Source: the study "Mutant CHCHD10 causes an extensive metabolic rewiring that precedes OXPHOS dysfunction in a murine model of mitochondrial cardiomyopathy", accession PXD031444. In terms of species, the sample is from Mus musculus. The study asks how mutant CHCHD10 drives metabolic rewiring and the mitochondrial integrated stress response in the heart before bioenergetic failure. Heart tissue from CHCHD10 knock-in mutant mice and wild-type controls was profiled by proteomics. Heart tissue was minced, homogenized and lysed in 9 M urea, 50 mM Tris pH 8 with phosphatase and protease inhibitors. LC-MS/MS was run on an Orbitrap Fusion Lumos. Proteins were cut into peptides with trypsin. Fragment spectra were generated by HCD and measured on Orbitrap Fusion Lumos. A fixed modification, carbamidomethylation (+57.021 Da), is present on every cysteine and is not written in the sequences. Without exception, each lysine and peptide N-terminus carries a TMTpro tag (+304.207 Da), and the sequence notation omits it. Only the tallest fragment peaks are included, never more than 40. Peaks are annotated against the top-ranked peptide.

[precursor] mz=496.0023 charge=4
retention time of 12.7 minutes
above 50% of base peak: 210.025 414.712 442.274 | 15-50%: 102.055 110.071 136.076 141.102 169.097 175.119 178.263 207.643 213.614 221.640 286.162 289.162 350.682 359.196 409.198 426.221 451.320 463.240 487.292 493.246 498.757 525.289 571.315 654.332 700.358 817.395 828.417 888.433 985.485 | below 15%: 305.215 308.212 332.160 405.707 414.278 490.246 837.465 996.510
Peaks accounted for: 102.055 imm. E, 110.071 imm. H, 136.076 imm. Y, 141.102 PA-CO internal, 169.097 PA internal, 175.119 y1, 213.614 y3^2+, 221.640 b1^2+, 286.162 b2^2+, 289.162 y2, 305.215 cleaved tag, 332.160 PAY internal, 350.682 b3^2+, 405.707 b4-H2O^2+, 409.198 y6^2+, 414.278 a1, 414.712 b4^2+, 426.221 y3, 442.274 b1, 463.240 b5^2+, 490.246 b6-NH3^2+, 493.246 y8^2+, 498.757 b6^2+, 525.289 y4, 571.315 b2, 654.332 y5, 700.358 b3, 817.395 y6, 828.417 b4, 888.433 y7, 985.485 y8, 996.510 b6
What it could be:
1) HEEQPAPAYEVHNR, near certain
Modified residues: only the fixed ones
Formula: C80[13C]7H130N24[15N]2O27
Theoretical neutral mass: 1979.9774 Da
Mass error: +1.3 ppm
Source protein: Tight junction protein 1 (Tjp1, P39447)
Position in protein: 1156-1169
Order not fixed by the main ion series: none